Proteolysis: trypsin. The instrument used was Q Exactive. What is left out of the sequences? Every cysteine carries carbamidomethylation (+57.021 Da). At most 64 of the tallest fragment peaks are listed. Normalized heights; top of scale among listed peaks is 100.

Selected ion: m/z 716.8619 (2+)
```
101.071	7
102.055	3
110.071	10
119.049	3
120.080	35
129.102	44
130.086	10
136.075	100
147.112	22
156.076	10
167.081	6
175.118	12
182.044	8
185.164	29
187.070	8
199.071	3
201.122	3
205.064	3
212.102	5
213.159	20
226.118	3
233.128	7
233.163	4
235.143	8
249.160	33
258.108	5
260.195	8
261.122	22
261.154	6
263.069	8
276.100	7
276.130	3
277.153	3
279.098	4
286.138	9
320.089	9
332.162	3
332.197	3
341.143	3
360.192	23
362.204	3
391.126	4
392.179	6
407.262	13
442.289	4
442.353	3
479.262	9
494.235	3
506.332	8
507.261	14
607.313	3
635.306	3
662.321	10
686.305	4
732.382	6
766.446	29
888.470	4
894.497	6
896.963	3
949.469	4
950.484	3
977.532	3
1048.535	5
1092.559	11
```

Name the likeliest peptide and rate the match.
1. IYDM(ox)GAPYVFIK: 99%

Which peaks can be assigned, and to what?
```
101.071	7 [?]
102.055	3 [?]
110.071	10 [?]
119.049	3 [?]
120.080	35 [Imm-F]
129.102	44 [y1-H2O]
130.086	10 [y1-NH3]
136.075	100 [Imm-Y]
147.112	22 [y1]
156.076	10 [?]
167.081	6 [?]
175.118	12 [?]
182.044	8 [?]
185.164	29 [?]
187.070	8 [?]
199.071	3 [?]
201.122	3 [?]
205.064	3 [internal M(ox)G]
212.102	5 [?]
213.159	20 [?]
226.118	3 [internal GAP]
233.128	7 [internal PY-CO]
233.163	4 [?]
235.143	8 [?]
249.160	33 [a2]
258.108	5 [?]
260.195	8 [y2]
261.122	22 [internal PY]
261.154	6 [?]
263.069	8 [internal DM(ox)]
276.100	7 [internal M(ox)GA]
276.130	3 [?]
277.153	3 [b2]
279.098	4 [internal YD]
286.138	9 [?]
320.089	9 [internal DM(ox)G]
332.162	3 [?]
332.197	3 [?]
341.143	3 [?]
360.192	23 [internal PYV]
362.204	3 [?]
391.126	4 [internal DM(ox)GA]
392.179	6 [b3]
407.262	13 [y3]
442.289	4 [?]
442.353	3 [?]
479.262	9 [?]
494.235	3 [?]
506.332	8 [y4]
507.261	14 [internal PYVF]
607.313	3 [?]
635.306	3 [?]
662.321	10 [?]
686.305	4 [?]
732.382	6 [?]
766.446	29 [y6]
888.470	4 [?]
894.497	6 [y8]
896.963	3 [?]
949.469	4 [?]
950.484	3 [?]
977.532	3 [?]
1048.535	5 [?]
1092.559	11 [y10-CH4SO]
```

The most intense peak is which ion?
At m/z 136.075: Imm-Y, corresponding to the immonium ion of tyrosine.